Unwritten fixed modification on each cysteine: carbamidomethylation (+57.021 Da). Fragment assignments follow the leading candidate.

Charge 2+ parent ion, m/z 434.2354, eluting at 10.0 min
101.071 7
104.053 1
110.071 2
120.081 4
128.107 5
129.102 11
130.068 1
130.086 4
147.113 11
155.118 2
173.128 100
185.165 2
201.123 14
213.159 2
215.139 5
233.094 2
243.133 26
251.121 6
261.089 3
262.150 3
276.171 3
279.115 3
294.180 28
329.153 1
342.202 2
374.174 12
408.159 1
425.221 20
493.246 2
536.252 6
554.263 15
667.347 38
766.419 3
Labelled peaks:
104.053  imm M
120.081  imm F
129.102  y_1-H2O
130.086  y_1-NH3
147.113  y_1
173.128  a_2
185.165  internal VI-CO
201.123  b_2
213.159  internal VI
215.139  internal IE-CO
233.094  internal EM-CO
243.133  internal IE
251.121  internal MF-CO
261.089  internal EM
276.171  y_2-H2O
279.115  internal MF
294.180  y_2
342.202  internal VIE
374.174  internal IEM
408.159  internal EMF
425.221  y_3
536.252  y_4-H2O
554.263  y_4
667.347  y_5
766.419  y_6
Peptide call: TVIEMFK
Assignment confidence: very strong, 99%
Modified residues: none | Theoretical neutral mass: 866.4572 Da | Matched intensity: 93% | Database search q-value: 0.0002 | Residues whose order the peaks leave open: none

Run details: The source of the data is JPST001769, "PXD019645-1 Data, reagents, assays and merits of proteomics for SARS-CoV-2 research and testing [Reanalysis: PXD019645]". Digest: trypsin. Source instrument: Orbitrap Fusion Lumos.